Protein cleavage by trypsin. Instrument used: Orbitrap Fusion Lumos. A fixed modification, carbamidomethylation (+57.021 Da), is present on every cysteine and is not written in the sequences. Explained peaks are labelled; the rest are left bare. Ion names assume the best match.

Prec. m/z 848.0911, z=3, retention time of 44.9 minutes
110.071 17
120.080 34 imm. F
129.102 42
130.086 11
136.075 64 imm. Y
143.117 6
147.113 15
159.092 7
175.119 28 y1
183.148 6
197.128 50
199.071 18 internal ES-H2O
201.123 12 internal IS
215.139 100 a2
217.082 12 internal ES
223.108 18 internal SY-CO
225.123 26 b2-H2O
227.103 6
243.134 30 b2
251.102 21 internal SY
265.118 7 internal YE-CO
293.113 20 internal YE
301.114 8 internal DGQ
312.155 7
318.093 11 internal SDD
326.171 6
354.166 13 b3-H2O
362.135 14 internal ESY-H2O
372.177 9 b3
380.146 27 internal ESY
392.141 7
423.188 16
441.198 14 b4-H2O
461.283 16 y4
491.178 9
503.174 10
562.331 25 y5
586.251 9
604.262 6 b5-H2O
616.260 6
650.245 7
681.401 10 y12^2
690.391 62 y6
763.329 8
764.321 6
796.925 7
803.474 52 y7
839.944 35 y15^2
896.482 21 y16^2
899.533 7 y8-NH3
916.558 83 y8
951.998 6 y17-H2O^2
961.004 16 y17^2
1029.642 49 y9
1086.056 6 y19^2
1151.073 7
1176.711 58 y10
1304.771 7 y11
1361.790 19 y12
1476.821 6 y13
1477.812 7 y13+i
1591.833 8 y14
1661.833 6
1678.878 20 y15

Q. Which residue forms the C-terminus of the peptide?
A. R = arginine.

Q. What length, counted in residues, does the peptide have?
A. Peptide length = 22 residues.

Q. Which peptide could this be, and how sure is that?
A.
- EIESYEISDDGQFILIQTGTKR	secure, 99%

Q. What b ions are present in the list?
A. b2 and b3.